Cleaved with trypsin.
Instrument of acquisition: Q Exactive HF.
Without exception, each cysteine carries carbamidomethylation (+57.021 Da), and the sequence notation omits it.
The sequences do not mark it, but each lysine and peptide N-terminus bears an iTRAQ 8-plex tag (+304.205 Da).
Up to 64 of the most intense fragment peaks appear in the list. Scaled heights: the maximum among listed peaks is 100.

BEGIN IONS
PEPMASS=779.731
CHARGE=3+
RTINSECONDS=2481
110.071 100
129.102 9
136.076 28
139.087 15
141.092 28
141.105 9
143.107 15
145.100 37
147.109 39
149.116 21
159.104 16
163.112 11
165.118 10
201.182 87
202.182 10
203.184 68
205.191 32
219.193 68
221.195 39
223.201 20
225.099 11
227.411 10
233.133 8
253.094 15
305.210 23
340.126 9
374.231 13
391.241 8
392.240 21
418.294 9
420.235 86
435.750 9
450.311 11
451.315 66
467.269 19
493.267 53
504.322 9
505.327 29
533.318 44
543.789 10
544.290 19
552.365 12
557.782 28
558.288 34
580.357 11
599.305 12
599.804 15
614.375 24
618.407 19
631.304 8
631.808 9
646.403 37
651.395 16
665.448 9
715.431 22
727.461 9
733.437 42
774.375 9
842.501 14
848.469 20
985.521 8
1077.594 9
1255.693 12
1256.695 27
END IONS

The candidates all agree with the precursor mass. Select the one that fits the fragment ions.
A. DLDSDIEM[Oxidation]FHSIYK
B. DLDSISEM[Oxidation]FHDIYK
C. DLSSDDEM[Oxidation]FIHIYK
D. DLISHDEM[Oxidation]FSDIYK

Option D.

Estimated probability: 99%
Fragment ions: 110.071: imm(H), 420.235: b1, 451.315: y1, 493.267: b6++, 533.318: b2, 733.437: b4, 646.403: b3, 558.288: b7++ isotope, 505.327: a2, 136.076: imm(Y), 557.782: b7++, 614.375: y2, 305.210: cleaved tag, 715.431: b4-H2O, 392.240: a1, 618.407: a3, 842.501: y4, 631.808: b8++ isotope, 727.461: y3, 435.750: b5++, 631.304: b8++, 985.521: b6